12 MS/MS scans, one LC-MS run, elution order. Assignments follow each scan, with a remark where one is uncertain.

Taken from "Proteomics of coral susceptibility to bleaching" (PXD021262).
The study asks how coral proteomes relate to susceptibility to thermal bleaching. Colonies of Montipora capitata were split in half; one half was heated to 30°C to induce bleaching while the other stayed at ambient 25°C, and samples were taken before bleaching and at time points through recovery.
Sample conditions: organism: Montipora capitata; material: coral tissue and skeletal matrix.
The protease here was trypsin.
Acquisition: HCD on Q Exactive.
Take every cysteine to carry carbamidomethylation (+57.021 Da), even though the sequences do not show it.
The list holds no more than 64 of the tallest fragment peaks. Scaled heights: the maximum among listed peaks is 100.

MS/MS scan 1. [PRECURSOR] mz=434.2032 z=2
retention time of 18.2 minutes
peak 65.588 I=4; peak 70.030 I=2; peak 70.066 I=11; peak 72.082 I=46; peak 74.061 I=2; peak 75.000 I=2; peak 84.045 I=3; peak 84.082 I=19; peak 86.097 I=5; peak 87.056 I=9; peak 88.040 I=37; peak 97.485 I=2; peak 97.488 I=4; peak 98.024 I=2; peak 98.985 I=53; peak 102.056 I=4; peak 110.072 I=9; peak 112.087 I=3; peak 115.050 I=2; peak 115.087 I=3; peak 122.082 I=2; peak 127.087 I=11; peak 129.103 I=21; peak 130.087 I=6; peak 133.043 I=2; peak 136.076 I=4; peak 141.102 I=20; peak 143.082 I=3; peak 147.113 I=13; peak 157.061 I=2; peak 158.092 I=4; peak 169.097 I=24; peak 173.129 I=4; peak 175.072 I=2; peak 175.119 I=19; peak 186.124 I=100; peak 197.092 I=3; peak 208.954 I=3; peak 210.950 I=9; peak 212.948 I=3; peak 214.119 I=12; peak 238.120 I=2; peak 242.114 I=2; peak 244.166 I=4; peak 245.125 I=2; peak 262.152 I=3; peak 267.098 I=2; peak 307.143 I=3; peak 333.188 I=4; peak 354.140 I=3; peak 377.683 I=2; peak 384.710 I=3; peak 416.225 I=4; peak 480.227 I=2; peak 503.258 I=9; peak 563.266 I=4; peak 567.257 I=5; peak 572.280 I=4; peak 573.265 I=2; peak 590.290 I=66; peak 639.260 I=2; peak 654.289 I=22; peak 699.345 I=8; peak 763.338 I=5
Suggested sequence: NVSSM(+15.99)ASR
Reliability: high, 90%
Mods: oxidation on M5
Calculated mass: 866.3916 Da
Matched intensity: 48%
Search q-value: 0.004
Labelled peaks: 186.124 = a2, 590.290 = y6-CH4SO, 72.082 = Imm-V, 654.289 = y6, 175.119 = y1, 214.119 = b2, 87.056 = a1, 503.258 = y5-CH4SO, 567.257 = y5, 416.225 = y4-CH4SO, 333.188 = y3, 158.092 = y1-NH3, 112.087 = Imm-R-NH3, 197.092 = b2-NH3, 262.152 = y2, 245.125 = y2-NH3, 480.227 = y4

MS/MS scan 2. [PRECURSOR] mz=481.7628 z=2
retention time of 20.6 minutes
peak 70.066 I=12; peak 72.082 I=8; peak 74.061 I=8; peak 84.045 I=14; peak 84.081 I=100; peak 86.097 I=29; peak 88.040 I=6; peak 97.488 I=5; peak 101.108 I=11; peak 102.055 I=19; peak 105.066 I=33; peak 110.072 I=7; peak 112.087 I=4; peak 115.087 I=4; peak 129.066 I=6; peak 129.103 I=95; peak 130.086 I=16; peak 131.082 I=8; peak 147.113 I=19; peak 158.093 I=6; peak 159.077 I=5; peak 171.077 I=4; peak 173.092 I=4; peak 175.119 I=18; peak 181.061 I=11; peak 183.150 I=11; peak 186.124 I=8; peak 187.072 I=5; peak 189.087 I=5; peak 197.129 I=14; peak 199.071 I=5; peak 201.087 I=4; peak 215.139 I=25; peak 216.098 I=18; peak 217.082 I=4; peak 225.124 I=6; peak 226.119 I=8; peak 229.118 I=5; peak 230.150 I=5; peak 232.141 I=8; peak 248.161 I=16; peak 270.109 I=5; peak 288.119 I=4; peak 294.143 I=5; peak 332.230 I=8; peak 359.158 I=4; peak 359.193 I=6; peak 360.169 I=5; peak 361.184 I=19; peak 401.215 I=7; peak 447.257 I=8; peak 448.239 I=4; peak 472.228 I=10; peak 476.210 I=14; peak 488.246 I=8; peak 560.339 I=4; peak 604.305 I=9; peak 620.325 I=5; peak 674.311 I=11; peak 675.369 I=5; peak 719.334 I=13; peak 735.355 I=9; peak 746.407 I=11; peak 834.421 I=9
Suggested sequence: KVDATAETK
Reliability: high, 90%
Mods: none
Calculated mass: 961.5080 Da
Matched intensity: 44%
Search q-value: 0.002
Labelled peaks: 84.081 = Imm-K-NH3, 129.103 = y1-H2O, 102.055 = Imm-E, 147.113 = y1, 130.086 = y1-NH3, 248.161 = y2, 84.045 = Imm-E-H2O, 101.108 = a1, 735.355 = y7, 834.421 = y8, 74.061 = Imm-T, 72.082 = Imm-V, 359.193 = y3-H2O, 88.040 = Imm-D, 620.325 = y6, 230.150 = y2-H2O, 448.239 = y4

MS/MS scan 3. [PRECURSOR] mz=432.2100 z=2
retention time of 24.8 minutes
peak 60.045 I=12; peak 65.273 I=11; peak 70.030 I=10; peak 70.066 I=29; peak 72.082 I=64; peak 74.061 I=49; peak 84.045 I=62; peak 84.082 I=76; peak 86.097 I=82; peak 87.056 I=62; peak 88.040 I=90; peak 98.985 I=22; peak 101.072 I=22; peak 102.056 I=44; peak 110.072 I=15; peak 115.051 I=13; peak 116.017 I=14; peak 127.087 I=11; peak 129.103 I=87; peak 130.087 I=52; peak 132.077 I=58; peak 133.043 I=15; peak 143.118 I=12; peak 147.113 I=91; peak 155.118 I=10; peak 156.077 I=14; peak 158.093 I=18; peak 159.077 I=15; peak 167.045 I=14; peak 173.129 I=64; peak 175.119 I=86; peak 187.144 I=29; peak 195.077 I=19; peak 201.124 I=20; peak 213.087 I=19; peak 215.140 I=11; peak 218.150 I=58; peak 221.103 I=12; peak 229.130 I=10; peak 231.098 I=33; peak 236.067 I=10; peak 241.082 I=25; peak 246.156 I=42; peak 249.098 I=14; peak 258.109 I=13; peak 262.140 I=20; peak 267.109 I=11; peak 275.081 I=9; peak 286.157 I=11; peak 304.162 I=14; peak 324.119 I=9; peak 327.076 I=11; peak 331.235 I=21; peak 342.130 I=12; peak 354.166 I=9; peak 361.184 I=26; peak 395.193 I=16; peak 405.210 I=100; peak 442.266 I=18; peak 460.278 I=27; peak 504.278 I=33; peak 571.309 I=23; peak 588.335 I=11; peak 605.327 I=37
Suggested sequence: NCQELAK selected as M+1
Reliability: high, 95%
Mods: only the fixed ones
Calculated mass: 861.4015 Da
Matched intensity: 40%
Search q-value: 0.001
Labelled peaks: 147.113 = y1, 129.103 = y1-H2O, 86.097 = Imm-L/I, 84.082 = Imm-K-NH3, 84.045 = Imm-E-H2O, 87.056 = a1, 218.150 = y2, 130.087 = y1-NH3, 102.056 = Imm-E, 460.278 = y4, 571.309 = y5-NH3, 101.072 = Imm-Q, 331.235 = y3, 201.124 = y2-NH3, 442.266 = y4-H2O, 133.043 = Imm-C(cam), 588.335 = y5, 286.157 = y5-NH3++, 275.081 = b2

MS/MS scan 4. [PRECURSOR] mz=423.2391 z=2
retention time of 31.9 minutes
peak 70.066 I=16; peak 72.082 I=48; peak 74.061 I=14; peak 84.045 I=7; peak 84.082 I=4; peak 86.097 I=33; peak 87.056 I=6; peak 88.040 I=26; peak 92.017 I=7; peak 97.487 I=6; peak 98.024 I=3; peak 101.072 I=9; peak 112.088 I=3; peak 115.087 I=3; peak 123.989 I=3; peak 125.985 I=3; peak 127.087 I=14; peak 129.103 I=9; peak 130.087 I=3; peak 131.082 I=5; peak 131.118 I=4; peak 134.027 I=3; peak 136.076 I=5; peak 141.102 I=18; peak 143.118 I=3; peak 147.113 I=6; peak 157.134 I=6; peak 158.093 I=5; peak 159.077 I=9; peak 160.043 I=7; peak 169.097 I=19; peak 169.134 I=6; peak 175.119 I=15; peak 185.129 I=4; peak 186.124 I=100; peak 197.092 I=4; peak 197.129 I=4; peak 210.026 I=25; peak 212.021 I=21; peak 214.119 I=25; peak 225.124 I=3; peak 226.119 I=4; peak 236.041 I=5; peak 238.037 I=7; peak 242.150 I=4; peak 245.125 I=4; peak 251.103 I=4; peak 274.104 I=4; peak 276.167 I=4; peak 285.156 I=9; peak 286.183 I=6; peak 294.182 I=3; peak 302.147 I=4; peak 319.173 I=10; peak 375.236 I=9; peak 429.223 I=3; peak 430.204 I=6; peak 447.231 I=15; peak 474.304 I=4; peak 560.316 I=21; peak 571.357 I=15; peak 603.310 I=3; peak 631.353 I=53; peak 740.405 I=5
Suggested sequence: NVALQGSR selected as M+1
Reliability: very high, 99%
Mods: none
Calculated mass: 843.4563 Da
Matched intensity: 55%
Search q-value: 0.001
Labelled peaks: 186.124 = a2, 631.353 = y6, 72.082 = Imm-V, 86.097 = Imm-L/I, 214.119 = b2, 560.316 = y5, 447.231 = y4, 175.119 = y1, 319.173 = y3, 101.072 = Imm-Q, 285.156 = b3, 84.045 = Imm-Q-NH3, 157.134 = AL-CO internal, 430.204 = y4-NH3, 87.056 = a1, 158.093 = y1-NH3, 185.129 = AL internal, 302.147 = y3-NH3, 242.150 = LQ internal, 197.092 = b2-NH3, 245.125 = y2-NH3, 112.088 = Imm-R-NH3, 429.223 = y4-H2O

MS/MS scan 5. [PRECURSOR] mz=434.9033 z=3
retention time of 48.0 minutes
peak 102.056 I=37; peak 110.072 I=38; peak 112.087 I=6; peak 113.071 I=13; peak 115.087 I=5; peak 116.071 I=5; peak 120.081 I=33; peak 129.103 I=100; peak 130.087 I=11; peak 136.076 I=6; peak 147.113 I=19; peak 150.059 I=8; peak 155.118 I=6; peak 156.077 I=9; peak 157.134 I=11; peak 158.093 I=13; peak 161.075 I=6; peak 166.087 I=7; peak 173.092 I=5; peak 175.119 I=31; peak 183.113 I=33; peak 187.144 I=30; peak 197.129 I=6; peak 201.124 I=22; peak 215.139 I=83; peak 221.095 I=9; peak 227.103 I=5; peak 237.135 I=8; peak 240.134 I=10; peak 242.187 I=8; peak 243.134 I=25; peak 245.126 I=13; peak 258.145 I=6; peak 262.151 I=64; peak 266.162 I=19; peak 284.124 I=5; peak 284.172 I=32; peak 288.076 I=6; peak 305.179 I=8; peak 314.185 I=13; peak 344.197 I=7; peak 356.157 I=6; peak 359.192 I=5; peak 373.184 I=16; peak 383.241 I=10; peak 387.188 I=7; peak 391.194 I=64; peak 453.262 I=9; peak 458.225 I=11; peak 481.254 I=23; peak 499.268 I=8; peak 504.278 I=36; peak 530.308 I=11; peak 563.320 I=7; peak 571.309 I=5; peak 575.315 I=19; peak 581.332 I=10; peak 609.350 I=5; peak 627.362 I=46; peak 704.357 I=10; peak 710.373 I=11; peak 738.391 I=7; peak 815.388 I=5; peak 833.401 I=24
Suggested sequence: not identified

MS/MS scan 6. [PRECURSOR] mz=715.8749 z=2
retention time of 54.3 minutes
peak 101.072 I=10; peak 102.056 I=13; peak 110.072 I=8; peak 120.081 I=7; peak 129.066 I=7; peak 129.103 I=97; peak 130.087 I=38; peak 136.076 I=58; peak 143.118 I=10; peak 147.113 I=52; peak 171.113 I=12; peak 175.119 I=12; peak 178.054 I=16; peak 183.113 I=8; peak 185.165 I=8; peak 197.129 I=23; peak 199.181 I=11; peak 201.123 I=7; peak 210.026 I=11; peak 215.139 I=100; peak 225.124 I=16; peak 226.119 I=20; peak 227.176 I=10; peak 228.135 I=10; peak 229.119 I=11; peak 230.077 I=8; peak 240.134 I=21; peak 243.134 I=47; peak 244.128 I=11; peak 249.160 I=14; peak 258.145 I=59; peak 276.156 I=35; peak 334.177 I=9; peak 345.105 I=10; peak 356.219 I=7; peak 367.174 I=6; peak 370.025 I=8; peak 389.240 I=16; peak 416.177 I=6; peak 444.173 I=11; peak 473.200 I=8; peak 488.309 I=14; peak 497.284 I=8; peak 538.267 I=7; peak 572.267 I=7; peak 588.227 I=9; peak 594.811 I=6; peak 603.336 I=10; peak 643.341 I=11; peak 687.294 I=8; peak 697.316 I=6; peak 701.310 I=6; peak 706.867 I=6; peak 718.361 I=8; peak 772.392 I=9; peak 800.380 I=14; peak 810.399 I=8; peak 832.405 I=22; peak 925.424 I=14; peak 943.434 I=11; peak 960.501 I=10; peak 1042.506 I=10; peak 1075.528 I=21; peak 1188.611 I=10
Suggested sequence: not identified

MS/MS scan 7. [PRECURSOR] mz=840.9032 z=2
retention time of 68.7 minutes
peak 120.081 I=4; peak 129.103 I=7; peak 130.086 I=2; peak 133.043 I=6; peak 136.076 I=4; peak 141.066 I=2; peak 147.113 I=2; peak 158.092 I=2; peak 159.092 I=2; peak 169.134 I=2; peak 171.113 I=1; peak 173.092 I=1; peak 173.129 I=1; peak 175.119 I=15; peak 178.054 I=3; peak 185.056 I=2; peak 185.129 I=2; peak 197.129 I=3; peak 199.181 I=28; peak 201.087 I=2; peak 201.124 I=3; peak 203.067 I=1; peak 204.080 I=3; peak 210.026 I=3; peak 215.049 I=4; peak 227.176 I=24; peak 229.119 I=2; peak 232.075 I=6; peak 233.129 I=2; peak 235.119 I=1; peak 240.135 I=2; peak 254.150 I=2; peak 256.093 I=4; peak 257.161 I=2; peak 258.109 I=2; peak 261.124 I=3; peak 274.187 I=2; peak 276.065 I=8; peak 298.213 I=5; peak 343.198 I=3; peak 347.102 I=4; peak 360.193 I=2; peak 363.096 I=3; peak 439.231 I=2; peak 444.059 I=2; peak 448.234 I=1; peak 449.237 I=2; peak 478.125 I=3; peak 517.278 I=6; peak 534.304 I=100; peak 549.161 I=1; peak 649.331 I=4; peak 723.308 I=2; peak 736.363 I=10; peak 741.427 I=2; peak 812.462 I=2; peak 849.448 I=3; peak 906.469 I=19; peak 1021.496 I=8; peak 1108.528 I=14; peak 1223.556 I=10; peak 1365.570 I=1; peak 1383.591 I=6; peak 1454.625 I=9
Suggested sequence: LLACDSDGLSDPYVR
Reliability: very high, 99%
Mods: only the fixed ones
Calculated mass: 1679.7825 Da
Matched intensity: 84%
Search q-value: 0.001
Labelled peaks: 534.304 = y4, 199.181 = a2, 227.176 = b2, 906.469 = y8, 175.119 = y1, 1108.528 = y10, 1223.556 = y11, 736.363 = y6, 1454.625 = y13, 1021.496 = y9, 276.065 = CD internal, 232.075 = AC internal, 517.278 = y4-NH3, 133.043 = Imm-C(cam), 1383.591 = y12, 298.213 = b3, 347.102 = ACD internal, 136.076 = Imm-Y, 649.331 = y5, 478.125 = CDSD internal, 261.124 = PY internal, 849.448 = y7, 204.080 = AC-CO internal, 201.124 = LS internal, 363.096 = CDS internal, 257.161 = y2-NH3, 185.129 = LA internal, 185.056 = DS-H2O internal, 274.187 = y2, 158.092 = y1-NH3, 360.193 = PYV internal, 233.129 = PY-CO internal, 203.067 = DS internal, 173.129 = LS-CO internal, 1365.570 = y12-H2O, 171.113 = GL internal

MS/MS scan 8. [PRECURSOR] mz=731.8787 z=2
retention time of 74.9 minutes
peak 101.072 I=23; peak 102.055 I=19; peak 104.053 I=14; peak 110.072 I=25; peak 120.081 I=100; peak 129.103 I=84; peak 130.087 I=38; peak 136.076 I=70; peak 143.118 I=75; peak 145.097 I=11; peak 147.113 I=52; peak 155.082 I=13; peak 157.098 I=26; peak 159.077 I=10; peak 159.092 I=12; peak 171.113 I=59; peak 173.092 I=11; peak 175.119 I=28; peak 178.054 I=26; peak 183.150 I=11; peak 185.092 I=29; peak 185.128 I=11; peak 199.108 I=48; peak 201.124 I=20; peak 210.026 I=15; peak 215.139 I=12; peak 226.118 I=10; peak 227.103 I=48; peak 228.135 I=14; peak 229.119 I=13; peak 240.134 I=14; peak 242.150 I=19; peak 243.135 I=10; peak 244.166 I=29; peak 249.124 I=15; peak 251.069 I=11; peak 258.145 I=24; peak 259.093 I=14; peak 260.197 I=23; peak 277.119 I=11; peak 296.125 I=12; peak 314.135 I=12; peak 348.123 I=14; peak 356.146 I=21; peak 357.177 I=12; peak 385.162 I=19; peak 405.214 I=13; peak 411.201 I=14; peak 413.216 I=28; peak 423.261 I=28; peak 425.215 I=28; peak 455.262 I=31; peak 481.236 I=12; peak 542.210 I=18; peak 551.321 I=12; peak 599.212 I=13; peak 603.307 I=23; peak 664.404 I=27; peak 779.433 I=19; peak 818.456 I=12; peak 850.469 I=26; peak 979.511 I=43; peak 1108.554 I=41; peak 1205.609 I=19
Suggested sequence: not identified

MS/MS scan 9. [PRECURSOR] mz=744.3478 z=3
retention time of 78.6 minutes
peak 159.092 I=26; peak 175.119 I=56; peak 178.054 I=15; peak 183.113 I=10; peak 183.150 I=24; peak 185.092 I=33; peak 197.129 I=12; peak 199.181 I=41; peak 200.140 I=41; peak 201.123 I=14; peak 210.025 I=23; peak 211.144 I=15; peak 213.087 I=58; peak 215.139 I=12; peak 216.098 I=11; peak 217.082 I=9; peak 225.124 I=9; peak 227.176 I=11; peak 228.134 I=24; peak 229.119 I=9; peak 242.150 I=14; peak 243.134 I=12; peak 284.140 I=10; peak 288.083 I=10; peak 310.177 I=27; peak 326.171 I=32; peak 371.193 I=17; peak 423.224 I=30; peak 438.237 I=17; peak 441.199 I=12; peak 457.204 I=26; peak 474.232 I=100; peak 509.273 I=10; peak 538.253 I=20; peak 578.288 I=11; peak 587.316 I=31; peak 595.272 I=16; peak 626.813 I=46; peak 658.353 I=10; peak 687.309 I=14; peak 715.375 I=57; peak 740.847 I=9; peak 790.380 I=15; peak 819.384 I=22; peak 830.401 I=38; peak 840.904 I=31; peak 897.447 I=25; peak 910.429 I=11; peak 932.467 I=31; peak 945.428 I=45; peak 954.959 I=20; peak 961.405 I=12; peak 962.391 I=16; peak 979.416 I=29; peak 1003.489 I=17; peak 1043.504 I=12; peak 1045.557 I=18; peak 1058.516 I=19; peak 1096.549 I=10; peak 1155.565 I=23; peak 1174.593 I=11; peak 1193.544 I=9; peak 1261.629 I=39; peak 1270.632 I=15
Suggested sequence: no confident match

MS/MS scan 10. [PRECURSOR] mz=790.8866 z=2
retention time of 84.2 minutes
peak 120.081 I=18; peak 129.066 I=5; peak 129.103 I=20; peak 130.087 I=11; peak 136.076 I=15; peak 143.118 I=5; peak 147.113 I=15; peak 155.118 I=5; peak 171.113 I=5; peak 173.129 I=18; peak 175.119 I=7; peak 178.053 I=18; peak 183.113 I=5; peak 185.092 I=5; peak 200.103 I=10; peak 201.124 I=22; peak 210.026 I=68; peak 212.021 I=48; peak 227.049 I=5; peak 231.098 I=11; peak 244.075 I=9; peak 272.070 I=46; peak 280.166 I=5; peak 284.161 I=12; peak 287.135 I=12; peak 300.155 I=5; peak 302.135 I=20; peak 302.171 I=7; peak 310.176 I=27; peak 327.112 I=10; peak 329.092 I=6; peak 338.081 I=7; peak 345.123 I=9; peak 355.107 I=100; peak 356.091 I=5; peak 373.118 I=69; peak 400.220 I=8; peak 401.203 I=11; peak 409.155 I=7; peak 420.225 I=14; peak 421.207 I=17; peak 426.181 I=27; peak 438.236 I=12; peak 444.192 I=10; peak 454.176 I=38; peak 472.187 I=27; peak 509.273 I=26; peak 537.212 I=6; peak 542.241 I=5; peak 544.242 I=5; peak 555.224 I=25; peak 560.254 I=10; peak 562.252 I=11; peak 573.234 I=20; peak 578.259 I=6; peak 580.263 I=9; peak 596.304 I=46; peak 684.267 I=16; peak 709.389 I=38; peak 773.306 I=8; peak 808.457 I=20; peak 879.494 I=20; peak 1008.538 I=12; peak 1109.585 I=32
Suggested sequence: CQ(-17.03)TVTEAVLSAQYK
Reliability: moderate, 75%
Labelled peaks: 355.107 = b3-H2O, 373.118 = b3, 272.070 = b2, 596.304 = y5, 454.176 = b4-H2O, 709.389 = y6, 1109.585 = y10, 310.176 = y2, 472.187 = b4, 509.273 = y4, 555.224 = b5-H2O, 201.124 = TV internal, 808.457 = y7, 129.103 = y1-H2O, 879.494 = y8, 302.135 = TEA internal, 573.234 = b5, 173.129 = TV-CO internal, 421.207 = y3-NH3, 684.267 = b6-H2O, 147.113 = y1, 136.076 = Imm-Y, 420.225 = y3-H2O, 438.236 = y3, 1008.538 = y9, 284.161 = TVT-H2O internal, 287.135 = SAQ internal, 130.087 = y1-NH3, 231.098 = TE internal, 401.203 = VTEA internal, 200.103 = AQ internal, 444.192 = a4, 244.075 = a2, 345.123 = a3, 400.220 = LSAQ internal, 302.171 = TVT internal, 171.113 = AV internal, 356.091 = b3-NH3, 183.113 = TV-H2O internal, 143.118 = AV-CO internal, 300.155 = EAV internal

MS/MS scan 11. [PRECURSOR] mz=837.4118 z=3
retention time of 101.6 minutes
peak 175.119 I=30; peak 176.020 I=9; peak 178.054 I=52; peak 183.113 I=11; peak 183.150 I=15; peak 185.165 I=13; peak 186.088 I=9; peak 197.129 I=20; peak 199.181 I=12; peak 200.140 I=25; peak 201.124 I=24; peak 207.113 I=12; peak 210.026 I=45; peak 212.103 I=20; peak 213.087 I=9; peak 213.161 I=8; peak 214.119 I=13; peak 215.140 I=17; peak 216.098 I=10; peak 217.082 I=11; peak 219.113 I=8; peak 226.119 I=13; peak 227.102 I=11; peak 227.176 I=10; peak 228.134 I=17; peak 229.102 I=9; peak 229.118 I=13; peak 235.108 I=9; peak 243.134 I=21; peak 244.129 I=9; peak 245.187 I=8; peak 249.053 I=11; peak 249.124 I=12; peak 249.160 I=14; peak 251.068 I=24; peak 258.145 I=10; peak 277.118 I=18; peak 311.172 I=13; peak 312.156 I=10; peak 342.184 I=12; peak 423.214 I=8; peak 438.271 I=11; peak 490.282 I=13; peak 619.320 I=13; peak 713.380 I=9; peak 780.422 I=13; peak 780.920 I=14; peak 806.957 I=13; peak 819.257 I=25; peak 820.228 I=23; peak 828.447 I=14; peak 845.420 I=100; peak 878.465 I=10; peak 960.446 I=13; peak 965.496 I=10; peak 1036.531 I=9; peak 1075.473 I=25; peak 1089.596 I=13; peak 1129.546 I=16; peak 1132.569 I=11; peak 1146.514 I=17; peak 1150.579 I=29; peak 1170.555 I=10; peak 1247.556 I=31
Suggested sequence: E(+14.02)TGSSK(+14.02)LFSANITADDPEEMIAR
Reliability: moderate, 80%
Labelled peaks: 845.420 = y7, 1247.556 = y11, 175.119 = y1, 1150.579 = b11, 1075.473 = y9, 1146.514 = y10, 960.446 = y8, 619.320 = y5, 490.282 = y4, 227.102 = b2-H2O, 1132.569 = b11-H2O, 878.465 = b8, 965.496 = b9, 1036.531 = b10, 713.380 = b7-H2O, 423.214 = y7++

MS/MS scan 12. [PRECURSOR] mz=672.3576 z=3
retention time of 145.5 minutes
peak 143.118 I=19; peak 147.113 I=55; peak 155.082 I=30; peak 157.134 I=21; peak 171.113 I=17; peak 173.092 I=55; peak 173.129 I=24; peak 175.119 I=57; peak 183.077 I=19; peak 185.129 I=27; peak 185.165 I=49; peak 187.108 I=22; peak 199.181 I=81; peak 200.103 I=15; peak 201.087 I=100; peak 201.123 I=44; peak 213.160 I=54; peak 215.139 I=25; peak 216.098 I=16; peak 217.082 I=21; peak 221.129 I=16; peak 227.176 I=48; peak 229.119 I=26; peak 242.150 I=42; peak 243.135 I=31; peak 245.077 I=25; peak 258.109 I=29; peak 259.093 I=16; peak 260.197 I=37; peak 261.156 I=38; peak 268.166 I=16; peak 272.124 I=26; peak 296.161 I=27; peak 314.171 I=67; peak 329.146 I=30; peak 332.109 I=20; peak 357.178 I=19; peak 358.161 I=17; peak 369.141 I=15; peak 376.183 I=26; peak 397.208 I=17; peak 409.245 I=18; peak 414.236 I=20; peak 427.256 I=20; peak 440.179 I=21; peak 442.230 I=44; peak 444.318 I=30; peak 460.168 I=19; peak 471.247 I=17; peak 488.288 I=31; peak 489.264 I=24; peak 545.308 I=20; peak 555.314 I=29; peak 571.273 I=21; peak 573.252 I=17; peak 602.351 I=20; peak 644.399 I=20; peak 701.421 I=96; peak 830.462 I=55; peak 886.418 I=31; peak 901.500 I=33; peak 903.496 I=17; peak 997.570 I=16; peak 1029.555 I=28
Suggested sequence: EAIIQSEDVGAAEGAEALIK selected as M+1
Reliability: high, 90%
Mods: none
Calculated mass: 2013.0266 Da
Matched intensity: 43%
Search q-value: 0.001
Labelled peaks: 201.087 = b2, 701.421 = y7, 314.171 = b3, 147.113 = y1, 830.462 = y8, 173.092 = a2, 260.197 = y2, 901.500 = y9, 886.418 = b8, 444.318 = y4, 329.146 = GAAE internal, 258.109 = AEG internal, 555.314 = b5, 1029.555 = y11, 296.161 = b3-H2O, 272.124 = DVG internal, 332.109 = SED internal, 427.256 = b4, 644.399 = y6, 460.168 = QSED internal, 183.077 = b2-H2O, 409.245 = b4-H2O, 200.103 = GAA internal